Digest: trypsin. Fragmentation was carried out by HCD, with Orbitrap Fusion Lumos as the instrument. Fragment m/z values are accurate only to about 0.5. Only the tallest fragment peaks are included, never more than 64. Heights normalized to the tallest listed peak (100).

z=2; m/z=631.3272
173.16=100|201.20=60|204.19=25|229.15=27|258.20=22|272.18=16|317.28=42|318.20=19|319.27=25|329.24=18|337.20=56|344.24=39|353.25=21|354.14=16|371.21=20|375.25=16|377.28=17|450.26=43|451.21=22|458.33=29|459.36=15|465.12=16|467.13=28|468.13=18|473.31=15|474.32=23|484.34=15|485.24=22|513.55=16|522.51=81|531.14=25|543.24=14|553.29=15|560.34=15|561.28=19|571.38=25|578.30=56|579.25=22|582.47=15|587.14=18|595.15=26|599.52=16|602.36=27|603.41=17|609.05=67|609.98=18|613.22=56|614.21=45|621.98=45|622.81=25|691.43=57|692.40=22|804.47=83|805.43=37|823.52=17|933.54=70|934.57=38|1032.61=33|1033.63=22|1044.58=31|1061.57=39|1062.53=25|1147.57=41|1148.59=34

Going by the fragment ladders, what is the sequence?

With m/z 631.3272 and charge 2+, the precursor has a neutral mass of 1260.640 Da.

y ions, from the C-terminus, starting at water plus a proton (19.018):
y2 204.19: +185.17 = a gap, perhaps A + N, or G + K/Q
y3 319.27: +115.08 = D
y4 450.26: +130.99 = M
y5 578.30: +128.04 = K/Q
y6 691.43: +113.13 = L/I
y7 804.47: +113.04 = L/I
y8 933.54: +129.07 = E
y9 1061.57: +128.03 = K/Q
What remains between the final y ion and the whole peptide (MH+)? 200.08 = a gap, perhaps A + E, or C + P, or L/I + S, or T + V

The b series is read from the N-terminus and starts from a proton (1.007):
b2 201.20: +200.19 = a gap, perhaps A + E, or C + P, or L/I + S, or T + V
b3 329.24: +128.04 = K/Q
b4 458.33: +129.09 = E
b5 571.38: +113.05 = L/I

Reading, N- to C-terminus: [200.19](K/Q)ELL(K/Q)MD[185.17] (unresolved stretches are given as masses). Leu and Ile weigh the same, so both are written L.

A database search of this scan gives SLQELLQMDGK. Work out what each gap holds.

SL weighs 200.116, for the gap of 200.19.
GK weighs 185.116, for the gap of 185.17.
Whole peptide: calculated 1260.638 Da, measured 1260.640.

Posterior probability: 99%
Peaks accounted for:
204.19 y2
319.27 y3
450.26 y4
578.30 y5
691.43 y6
804.47 y7
933.54 y8
1061.57 y9
201.20 b2
329.24 b3
458.33 b4
571.38 b5
560.34 y5-H2O
561.28 y5-NH3
553.29 b5-H2O
173.16 a2
579.25 y5+i
692.40 y6+i
805.43 y7+i
934.57 y8+i
1062.53 y9+i